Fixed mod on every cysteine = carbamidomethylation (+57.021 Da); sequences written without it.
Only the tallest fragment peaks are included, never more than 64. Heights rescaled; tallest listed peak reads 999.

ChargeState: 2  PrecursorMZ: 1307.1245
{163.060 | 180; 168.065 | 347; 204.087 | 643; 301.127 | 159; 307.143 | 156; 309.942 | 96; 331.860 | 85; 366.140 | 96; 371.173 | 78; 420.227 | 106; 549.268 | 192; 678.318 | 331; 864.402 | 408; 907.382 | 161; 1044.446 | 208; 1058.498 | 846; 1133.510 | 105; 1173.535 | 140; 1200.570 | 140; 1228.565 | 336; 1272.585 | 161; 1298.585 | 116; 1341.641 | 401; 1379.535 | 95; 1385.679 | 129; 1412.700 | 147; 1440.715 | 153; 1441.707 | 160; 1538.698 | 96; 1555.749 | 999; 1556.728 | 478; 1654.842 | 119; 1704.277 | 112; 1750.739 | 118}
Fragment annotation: y2 +CK = 307.143, y3 +L = 420.227, y4 +E = 549.268, y5 +E = 678.318, y7 +SV = 864.402, y9 +GH = 1058.498, y10 +D = 1173.535, y11 +V = 1272.585, y12 +I = 1385.679, b7 = 907.382, b8 +H = 1044.446, b10 +AI = 1228.565, b11 +I = 1341.641, b12 +V = 1440.715, b13 +D = 1555.749, b13-NH3 = 1538.698, a10 = 1200.570, prec-NH3^2 = 1298.585, b12+i = 1441.707
Shortlist:
#1 RCEAFGWHAIIVDGHSVEELCK, confident, 99%
Modifications: only the fixed ones; Formula: C114H173N33O34S2; Monoisotopic mass: 2612.2264 Da; Precursor mass error: +3.1 ppm; Intensity explained: 65%; Protein match: Transketolase (TKT, P29401); Location: 205-226; Measured neutral mass: 2612.234 Da

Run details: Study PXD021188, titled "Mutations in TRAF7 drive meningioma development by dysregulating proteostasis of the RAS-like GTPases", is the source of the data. Sample organism: Homo sapiens. Conditions of this sample: material: primary meningeal cells; extract: tryptic digest, total proteome. Enzymatic digestion was performed using trypsin. The mass spectrometer was Q Exactive HF.